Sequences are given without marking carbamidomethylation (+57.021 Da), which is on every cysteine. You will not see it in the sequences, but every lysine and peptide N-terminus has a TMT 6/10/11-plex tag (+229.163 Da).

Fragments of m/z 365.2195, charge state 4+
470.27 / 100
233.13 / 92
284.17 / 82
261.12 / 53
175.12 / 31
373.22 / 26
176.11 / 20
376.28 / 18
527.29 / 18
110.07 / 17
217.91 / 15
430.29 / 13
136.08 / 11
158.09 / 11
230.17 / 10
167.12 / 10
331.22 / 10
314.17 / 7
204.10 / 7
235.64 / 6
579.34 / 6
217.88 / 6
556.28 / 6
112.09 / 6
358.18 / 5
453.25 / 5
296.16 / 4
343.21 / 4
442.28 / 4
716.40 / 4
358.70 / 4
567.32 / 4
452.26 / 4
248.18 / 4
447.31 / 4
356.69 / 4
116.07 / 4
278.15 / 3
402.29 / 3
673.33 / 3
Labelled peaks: y1 at 175.12; y3 at 343.21; y4 at 442.28; y5 at 579.34; y6 at 716.40; y6(2+) at 358.70; b1 at 331.22; b2 at 430.29; y1-17 at 158.09; a2 at 402.29; imm. H at 110.07; imm. R-17 at 112.09; tag ion at 230.17
ID: TVIAQHHVAPR
Confidence in the match: almost certain
Molecular formula: C62[13C]4H109N20[15N]O16 | Calculated mass: 1456.8466 Da | Precursor error: +1.6 ppm | Intensity explained: 19% | Bonds covered: 7 of 10 | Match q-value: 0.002 | Protein's organism: Rattus norvegicus | Order taken from the database: I3-Q5, A9-P10

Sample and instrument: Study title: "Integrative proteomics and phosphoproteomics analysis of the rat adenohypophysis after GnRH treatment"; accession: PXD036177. Organism of origin: Rattus norvegicus. Digestion enzyme: trypsin. MS2 spectra: HCD, acquired on Q Exactive HF.